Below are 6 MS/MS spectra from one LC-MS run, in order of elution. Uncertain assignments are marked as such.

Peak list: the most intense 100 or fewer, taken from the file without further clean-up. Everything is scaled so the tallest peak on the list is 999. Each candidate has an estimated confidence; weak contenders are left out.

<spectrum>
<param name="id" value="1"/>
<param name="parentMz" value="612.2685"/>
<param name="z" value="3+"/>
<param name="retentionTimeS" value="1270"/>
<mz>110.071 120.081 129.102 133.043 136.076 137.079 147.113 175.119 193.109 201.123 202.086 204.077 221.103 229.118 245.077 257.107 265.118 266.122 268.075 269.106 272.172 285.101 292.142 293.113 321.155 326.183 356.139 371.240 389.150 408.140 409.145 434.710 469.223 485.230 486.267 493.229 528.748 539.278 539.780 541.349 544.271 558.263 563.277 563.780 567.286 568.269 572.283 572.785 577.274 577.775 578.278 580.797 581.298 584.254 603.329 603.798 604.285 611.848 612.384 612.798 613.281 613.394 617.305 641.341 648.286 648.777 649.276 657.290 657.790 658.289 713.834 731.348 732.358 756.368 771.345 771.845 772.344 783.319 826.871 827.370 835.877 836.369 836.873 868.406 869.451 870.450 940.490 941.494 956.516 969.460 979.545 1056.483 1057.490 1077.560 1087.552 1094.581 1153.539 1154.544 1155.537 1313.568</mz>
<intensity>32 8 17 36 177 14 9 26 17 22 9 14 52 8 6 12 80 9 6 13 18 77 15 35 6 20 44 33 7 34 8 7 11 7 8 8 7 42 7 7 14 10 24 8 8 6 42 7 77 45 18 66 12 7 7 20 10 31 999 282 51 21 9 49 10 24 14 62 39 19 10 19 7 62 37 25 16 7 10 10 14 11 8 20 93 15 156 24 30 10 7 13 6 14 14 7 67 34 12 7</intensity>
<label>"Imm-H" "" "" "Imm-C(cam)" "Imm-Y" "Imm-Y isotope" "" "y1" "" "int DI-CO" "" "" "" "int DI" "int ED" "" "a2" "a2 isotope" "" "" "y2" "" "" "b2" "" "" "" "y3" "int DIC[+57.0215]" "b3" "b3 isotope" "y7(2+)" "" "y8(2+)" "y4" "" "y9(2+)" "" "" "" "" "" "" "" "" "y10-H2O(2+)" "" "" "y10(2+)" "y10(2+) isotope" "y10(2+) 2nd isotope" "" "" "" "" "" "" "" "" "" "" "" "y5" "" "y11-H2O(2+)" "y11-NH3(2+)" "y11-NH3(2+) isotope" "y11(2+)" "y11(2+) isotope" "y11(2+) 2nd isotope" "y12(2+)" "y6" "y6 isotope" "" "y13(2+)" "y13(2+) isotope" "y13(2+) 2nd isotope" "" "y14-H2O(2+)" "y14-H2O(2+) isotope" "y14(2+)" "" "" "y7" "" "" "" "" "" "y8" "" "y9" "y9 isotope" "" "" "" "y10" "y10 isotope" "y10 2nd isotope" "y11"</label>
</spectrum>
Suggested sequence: YEDIC[+57.0215]PSTHNMDVPR with an M+1 precursor 0.99
Share of listed intensity explained: 33% | Cleavages seen: 14 of 14 | Measured neutral mass: 1833.784 Da (M+1 peak)

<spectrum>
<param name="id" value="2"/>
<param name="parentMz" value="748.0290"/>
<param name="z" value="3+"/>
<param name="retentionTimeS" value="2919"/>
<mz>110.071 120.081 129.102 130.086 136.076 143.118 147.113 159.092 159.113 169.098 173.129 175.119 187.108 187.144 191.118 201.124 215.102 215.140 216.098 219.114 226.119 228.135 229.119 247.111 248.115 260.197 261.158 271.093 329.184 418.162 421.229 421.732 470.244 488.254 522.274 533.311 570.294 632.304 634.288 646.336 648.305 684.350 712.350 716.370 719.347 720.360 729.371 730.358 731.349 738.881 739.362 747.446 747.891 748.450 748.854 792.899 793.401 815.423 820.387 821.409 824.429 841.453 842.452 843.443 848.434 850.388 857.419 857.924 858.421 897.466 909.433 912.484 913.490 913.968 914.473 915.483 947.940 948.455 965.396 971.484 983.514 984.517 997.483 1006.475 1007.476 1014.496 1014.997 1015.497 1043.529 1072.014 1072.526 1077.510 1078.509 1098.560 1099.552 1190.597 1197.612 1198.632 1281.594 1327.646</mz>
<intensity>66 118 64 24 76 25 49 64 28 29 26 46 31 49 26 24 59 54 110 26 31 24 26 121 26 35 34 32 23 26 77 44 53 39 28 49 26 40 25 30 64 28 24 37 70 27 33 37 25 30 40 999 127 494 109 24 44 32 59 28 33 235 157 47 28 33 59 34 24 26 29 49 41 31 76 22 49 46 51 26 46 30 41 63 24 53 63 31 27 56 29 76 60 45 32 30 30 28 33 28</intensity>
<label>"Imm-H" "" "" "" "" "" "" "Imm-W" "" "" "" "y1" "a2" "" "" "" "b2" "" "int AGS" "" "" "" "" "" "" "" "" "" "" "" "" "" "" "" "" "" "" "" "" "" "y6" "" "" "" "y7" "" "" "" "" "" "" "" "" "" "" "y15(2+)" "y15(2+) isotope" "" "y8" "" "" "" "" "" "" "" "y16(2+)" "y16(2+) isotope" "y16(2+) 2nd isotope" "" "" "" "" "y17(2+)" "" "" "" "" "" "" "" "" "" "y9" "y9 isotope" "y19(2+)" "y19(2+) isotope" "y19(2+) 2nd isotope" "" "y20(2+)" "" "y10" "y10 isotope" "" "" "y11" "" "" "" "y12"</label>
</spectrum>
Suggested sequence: VN[+0.9840]SNLESAVHLAWTAGSNNTR 0.95
Share of listed intensity explained: 21% | Cleavages seen: 13 of 20 | Measured neutral mass: 2241.065 Da

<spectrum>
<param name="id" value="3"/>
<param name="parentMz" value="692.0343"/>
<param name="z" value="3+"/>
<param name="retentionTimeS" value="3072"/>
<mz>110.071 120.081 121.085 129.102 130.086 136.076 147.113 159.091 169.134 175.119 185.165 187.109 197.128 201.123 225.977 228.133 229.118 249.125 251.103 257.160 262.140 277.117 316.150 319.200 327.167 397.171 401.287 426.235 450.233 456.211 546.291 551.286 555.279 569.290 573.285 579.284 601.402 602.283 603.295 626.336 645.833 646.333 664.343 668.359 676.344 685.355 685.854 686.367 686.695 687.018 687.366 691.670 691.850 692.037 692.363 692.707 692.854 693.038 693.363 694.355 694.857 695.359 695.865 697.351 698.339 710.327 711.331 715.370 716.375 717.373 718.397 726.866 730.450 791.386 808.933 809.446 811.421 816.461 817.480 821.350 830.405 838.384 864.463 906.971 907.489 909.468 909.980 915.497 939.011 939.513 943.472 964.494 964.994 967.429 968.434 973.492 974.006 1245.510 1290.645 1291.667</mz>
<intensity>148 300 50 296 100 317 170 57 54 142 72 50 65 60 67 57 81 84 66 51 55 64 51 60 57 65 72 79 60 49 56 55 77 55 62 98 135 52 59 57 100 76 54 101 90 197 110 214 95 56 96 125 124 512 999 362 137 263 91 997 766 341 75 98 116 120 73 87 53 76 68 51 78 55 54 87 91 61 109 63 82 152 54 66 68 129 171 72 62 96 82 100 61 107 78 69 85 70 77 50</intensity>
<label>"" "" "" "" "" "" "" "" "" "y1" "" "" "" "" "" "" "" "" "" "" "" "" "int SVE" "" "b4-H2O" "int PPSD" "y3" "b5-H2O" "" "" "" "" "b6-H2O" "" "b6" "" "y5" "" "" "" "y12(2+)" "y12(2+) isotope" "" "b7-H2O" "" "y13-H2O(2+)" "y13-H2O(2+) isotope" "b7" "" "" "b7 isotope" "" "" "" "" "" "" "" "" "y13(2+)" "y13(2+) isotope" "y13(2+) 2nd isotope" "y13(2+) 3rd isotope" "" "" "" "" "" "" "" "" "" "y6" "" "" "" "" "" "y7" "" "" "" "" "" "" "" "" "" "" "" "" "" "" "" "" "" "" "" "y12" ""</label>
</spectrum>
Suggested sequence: TGVSVEIPPSDSSSETVILR with an M+1 precursor 0.90
Share of listed intensity explained: 32% | Cleavages seen: 8 of 19 | Measured neutral mass: 2073.081 Da (M+1 peak)

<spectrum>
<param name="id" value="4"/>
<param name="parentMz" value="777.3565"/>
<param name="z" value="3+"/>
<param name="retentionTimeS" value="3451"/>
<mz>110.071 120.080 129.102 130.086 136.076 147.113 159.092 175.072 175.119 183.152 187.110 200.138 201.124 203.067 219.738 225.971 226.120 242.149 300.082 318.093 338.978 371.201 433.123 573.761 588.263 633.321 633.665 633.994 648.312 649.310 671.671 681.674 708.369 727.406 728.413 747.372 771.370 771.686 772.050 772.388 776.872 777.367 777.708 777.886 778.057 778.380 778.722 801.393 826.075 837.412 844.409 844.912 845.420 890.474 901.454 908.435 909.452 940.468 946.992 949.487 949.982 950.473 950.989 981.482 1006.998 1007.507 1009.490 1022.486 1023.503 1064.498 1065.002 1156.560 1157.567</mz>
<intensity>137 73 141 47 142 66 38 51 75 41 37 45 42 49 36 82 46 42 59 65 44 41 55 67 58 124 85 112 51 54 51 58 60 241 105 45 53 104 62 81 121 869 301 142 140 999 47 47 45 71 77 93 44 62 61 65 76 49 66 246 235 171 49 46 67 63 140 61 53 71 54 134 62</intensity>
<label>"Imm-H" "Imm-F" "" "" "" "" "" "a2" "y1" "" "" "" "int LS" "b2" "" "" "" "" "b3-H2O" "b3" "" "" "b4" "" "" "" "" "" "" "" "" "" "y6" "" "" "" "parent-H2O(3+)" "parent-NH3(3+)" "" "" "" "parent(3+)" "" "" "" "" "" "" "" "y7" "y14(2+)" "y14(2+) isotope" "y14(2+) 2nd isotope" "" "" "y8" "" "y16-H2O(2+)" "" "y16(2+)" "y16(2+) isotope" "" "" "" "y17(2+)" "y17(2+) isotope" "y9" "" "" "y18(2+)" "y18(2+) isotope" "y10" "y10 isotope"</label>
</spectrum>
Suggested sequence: DSDDPLSH[+57.0215]IHFTAEGEVTFR 0.20; or DSDDPLSHIH[+57.0215]FTAEGEVTFR 0.20; or another sequence or form 0.60
Measured neutral mass: 2329.048 Da

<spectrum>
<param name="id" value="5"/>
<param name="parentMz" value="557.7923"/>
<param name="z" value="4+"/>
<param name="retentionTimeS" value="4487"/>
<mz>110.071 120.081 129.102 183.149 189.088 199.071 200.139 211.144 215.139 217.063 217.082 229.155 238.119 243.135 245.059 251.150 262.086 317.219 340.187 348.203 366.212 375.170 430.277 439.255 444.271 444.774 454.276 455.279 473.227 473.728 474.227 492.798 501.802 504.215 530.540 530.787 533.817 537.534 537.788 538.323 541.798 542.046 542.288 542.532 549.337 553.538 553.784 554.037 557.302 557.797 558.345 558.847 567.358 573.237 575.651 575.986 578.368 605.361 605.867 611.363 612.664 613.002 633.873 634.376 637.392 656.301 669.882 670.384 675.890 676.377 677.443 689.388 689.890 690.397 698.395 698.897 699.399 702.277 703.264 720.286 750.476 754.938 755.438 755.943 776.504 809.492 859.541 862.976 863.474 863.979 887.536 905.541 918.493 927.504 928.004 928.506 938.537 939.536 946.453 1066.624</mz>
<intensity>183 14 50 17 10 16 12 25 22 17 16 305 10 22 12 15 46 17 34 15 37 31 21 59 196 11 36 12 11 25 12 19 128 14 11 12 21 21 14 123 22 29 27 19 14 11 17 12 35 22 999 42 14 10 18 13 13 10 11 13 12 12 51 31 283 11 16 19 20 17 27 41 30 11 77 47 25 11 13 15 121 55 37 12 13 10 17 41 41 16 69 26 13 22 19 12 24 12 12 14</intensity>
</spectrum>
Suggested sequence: not identified
Measured neutral mass: 2227.140 Da

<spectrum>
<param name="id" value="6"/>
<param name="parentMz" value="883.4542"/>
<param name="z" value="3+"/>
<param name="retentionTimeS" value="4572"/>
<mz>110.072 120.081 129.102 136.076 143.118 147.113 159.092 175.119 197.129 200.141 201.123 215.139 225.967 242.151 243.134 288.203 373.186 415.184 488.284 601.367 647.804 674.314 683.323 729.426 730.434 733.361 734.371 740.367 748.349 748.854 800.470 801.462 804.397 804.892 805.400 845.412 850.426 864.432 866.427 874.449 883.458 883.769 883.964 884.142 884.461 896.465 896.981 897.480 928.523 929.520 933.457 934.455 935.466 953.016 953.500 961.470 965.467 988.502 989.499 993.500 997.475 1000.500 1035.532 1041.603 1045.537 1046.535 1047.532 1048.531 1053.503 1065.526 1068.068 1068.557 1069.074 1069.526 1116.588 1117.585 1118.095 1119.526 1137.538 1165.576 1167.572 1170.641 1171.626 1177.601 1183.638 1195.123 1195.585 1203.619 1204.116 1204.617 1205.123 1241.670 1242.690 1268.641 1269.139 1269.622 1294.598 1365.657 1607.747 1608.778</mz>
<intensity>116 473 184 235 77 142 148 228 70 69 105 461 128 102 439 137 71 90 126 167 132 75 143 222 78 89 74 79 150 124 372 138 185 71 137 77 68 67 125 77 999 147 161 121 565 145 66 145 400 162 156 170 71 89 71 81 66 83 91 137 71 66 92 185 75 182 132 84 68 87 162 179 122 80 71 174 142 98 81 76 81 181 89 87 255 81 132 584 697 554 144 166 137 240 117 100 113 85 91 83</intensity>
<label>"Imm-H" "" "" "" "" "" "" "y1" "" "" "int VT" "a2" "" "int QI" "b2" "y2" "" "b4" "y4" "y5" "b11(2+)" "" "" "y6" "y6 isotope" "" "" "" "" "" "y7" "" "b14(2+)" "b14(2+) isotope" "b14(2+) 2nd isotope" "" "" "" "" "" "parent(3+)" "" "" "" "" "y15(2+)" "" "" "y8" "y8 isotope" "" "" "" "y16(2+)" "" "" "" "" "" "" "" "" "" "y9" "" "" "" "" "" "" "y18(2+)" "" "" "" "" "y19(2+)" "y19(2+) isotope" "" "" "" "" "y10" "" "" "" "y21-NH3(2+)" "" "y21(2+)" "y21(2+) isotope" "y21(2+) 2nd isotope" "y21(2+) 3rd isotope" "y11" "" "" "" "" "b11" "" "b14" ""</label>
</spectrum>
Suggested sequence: IEGDVTEIH[+57.0215]DQIAELQAQIAELR 0.65; or IEGDVTEIHD[+57.0215]QIAELQAQIAELR 0.10; or another sequence or form 0.25
Measured neutral mass: 2647.341 Da

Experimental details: Material from Scophthalmus maximus was analysed. Sample conditions: material: liver lipid droplets; time: 48 hours post-injection; treatment: PBS injection (control). Proteins were digested with trypsin. Data were collected with HCD fragmentation on Q Exactive HF.